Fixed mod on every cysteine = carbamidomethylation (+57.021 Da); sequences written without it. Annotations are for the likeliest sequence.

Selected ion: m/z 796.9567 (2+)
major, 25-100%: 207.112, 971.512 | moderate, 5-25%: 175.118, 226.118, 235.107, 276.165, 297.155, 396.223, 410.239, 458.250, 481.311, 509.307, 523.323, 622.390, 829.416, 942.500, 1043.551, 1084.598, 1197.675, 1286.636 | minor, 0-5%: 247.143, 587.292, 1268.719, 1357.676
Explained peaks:
* 175.118 = y1 +R
* 276.165 = y2 +T
* 971.512 = y9
* 1084.598 = y10 +L
* 1197.675 = y11 +L
* 1268.719 = y12 +A
* 396.223 = b4
* 509.307 = b5 +L
* 622.390 = b6 +L
* 481.311 = a5
* 226.118 = internal PQ
* 297.155 = internal PQA
* 410.239 = internal PQAL
* 523.323 = internal PQALL
Call: VPQALLPVAIEADTR (probable, 90%)
Formula: C71H121N19O22 | Calculated monoisotopic mass: 1591.8934 Da | Error: +3.4 ppm | Observed mass: 1591.899 Da
Apparently also in the isolation window: SFADGATIEIEPWR (2+), giving b2 235.107, y3 458.250, y4 587.292, y6 829.416, y7 942.500, y8 1043.551, y11 1286.636, y12 1357.676

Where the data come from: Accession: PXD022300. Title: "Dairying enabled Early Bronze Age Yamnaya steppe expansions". The sample: organism: Homo sapiens; material: dental calculus (ancient). Digestion: trypsin. Measurements were performed with Q Exactive HF as the instrument.